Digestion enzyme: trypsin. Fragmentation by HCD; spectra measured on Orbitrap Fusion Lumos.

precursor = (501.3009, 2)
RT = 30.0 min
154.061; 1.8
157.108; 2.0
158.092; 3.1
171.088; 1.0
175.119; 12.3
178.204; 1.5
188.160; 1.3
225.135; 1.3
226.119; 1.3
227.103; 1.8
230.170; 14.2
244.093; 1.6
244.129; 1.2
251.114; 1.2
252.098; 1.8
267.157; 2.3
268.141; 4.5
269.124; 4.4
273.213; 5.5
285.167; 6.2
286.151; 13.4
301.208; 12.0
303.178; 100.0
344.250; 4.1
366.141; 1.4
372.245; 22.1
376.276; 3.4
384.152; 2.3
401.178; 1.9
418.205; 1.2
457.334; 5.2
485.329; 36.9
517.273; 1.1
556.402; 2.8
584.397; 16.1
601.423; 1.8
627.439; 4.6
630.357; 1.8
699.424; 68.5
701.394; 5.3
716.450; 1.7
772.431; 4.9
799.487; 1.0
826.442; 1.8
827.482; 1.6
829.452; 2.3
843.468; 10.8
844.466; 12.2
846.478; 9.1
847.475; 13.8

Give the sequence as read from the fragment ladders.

The precursor m/z of 501.3009 at charge 2+ translates to a neutral mass of 1000.587 Da.

y series, C-terminal residue first, counted from water plus a proton (19.018):
y1 175.119: +156.101 = R
y2 303.178: +128.059 = Q
y3 418.205: +115.027 = D
y4 517.273: +99.068 = V
y5 630.357: +113.084 = L/I
y6 701.394: +71.037 = A
Step from the last y ion to MH+: 300.20 = A with the terminal +229.16

The b series goes from the N-terminus, and its starting value is a proton (1.007):
b1 301.208: +300.201 = A with the terminal +229.16
b2 372.245: +71.037 = A
b3 485.329: +113.084 = L/I
b4 584.397: +99.068 = V
b5 699.424: +115.027 = D
b6 827.482: +128.058 = Q
Gap between the last b ion and the whole peptide (MH+, less water): 156.10 = R

This spectrum was matched to [TMT6plex]-AALVDQR, which has a computed mass of 1000.587 Da. Telling L from I takes more than these masses.

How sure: very high
Annotated peaks: y1-H2O (157.11) | y1-NH3 (158.09) | y1 (175.12) | intact tag (230.17) | int. DQ (244.09) | a1 (273.21) | y2-H2O (285.17) | y2-NH3 (286.15) | b1 (301.21) | y2 (303.18) | a2 (344.25) | b2 (372.25) | y3-NH3 (401.18) | y3 (418.21) | a3 (457.33) | b3 (485.33) | y4 (517.27) | a4 (556.40) | b4 (584.40) | y5 (630.36) | b5 (699.42) | y6 (701.39) | a6 (799.49) | b6 (827.48)